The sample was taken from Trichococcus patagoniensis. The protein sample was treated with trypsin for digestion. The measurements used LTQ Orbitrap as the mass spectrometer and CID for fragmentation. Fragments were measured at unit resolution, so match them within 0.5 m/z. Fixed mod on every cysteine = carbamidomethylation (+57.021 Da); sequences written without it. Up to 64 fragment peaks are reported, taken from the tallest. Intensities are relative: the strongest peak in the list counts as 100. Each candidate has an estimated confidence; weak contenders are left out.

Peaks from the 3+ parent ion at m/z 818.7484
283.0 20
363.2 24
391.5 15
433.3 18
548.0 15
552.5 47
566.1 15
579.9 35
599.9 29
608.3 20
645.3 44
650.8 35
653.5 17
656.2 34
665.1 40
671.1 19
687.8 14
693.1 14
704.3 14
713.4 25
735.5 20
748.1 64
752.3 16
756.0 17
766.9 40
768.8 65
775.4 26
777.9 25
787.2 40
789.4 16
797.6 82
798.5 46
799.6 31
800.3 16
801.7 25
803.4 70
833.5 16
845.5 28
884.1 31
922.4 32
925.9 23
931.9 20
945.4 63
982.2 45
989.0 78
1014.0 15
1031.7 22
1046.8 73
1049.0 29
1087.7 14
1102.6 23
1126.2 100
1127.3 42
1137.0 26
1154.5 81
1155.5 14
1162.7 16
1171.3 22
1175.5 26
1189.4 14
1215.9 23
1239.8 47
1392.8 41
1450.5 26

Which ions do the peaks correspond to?
mz,ion
363.2,y3
922.4,y8
1239.8,y11
768.8,y14^2
1031.7,b8
1102.6,b9
608.3,b10^2
665.1,b11^2
766.9,b13^2
945.4,b16^2
989.0,b17^2
1046.8,b18^2
1154.5,b20^2
789.4,y7-H2O

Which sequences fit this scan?
YRELQDIIAILGM[Oxidation]DELSDSEK (0.99)

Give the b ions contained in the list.
b8, b9, b10, b11, b13, b16, b17, b18 and b20.